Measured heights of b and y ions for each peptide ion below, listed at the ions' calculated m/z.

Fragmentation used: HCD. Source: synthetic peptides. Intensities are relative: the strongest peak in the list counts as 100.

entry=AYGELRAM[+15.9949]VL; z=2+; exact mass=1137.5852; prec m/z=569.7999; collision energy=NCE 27
m/e|intensity|annotation
1067.555|3|y9
1007.498|8|b9
908.429|19|b8
904.492|100|y8
847.471|8|y7
761.394|2|b7
718.428|20|y6
690.357|5|b6
605.344|9|y5
534.281|9|y9^2
504.253|5|b9^2
454.718|13|b8^2
452.750|1|y8^2
449.243|1|y4
421.172|4|b4
381.201|1|b7^2
378.206|1|y3
292.129|7|b3
235.108|24|b2
231.170|9|y2
132.102|5|y1

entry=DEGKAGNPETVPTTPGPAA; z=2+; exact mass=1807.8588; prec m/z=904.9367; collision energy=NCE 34
m/e|intensity|annotation
1397.654|1|b14
1098.506|9|b11
999.438|2|b10
898.390|2|b9
810.436|1|y9
711.367|15|y8
672.295|7|b7
598.283|1|b12^2
558.252|3|b6
513.267|9|y6
501.230|4|b5
430.193|2|b4
412.219|100|y5
315.166|16|y4
258.145|40|y3
245.077|1|b2
161.092|1|y2

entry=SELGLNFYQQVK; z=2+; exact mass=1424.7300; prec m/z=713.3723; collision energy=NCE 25
m/e|intensity|annotation
1279.632|4|b11
1209.663|24|y10
1180.563|2|b10
1096.579|84|y9
1052.505|2|b9
1039.557|20|y8
926.473|100|y7
924.446|2|b8
812.430|46|y6
761.383|8|b7
669.856|2|y11^2
665.362|44|y5
614.314|6|b6
605.335|61|y10^2
548.793|2|y9^2
520.282|5|y8^2
502.298|19|y4
500.271|15|b5
463.740|2|y7^2
406.719|1|y6^2
387.187|29|b4
374.240|14|y3
330.166|21|b3
246.181|11|y2
217.082|78|b2
147.113|22|y1

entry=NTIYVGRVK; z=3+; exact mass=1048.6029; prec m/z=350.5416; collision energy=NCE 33
m/e|intensity|annotation
721.436|36|y6
558.372|77|y5
459.304|100|y4
361.221|17|y6^2
279.690|23|y5^2
246.181|7|y2
230.156|12|y4^2
216.098|7|b2
147.113|55|y1

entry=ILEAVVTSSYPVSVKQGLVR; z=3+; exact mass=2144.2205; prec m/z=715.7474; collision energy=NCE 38
m/e|intensity|annotation
1520.843|8|y14
1419.795|8|y13
1332.763|8|y12
1245.731|9|y11
1082.668|100|y10
985.615|12|y9
886.547|31|y8
799.515|10|y7
760.925|4|y14^2
710.401|5|y13^2
700.446|19|y6
623.369|7|y11^2
572.352|13|y5
541.838|27|y10^2
526.324|5|b5
493.311|2|y9^2
444.293|9|y4
443.777|7|y8^2
427.255|12|b4
356.218|18|b3
274.187|1|y2
227.175|37|b2
175.119|15|y1

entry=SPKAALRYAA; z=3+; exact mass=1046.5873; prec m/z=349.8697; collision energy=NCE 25
m/e|intensity|annotation
863.510|4|y8
735.415|17|y7
664.378|5|y6
593.341|21|y5
480.785|30|y9^2
479.777|77|b9^2
455.261|22|b5
444.259|73|b8^2
432.259|9|y8^2
384.224|17|b4
362.727|100|b7^2
313.187|9|b3
228.134|4|b5^2
185.092|12|b2
161.092|10|y2
157.097|17|b3^2

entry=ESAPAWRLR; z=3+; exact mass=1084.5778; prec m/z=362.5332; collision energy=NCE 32
m/e|intensity|annotation
798.473|1|y6
701.421|4|y5
630.383|2|y4
478.775|12|y8^2
444.304|1|y3
435.259|21|y7^2
399.740|100|y6^2
351.214|41|y5^2
315.695|8|y4^2
288.203|3|y2
222.656|1|y3^2
217.082|1|b2
175.119|9|y1

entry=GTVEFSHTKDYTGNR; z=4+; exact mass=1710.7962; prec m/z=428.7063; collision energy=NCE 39
m/e|intensity|annotation
1091.523|5|y9
954.464|49|y8
853.416|45|y7
727.837|7|y12^2
725.321|51|y6
663.315|12|y11^2
610.294|84|y5
589.781|9|y10^2
546.265|22|y9^2
477.736|7|y8^2
456.214|12|b12^3
447.231|63|y4
430.201|10|b8^2
427.212|5|y7^2
346.183|81|y3
289.162|13|y2
258.145|29|b3
175.119|100|y1
159.076|42|b2

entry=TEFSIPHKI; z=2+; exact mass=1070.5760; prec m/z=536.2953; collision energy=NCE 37
m/e|intensity|annotation
970.536|2|y8
841.493|21|y7
694.425|12|y6
607.393|7|y5
494.309|100|y4
465.198|3|b4
421.250|2|y7^2
397.256|31|y3
378.166|5|b3
260.197|48|y2
247.658|1|y4^2
231.098|84|b2
132.102|3|y1

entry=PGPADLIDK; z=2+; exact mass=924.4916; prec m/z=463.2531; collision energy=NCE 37
m/e|intensity|annotation
828.446|46|y8
771.425|15|y7
674.372|16|y6
603.335|18|y5
488.308|18|y4
438.198|10|b5
386.216|15|y7^2
375.224|12|y3
323.171|12|b4
262.140|40|y2
155.081|65|b2
147.113|100|y1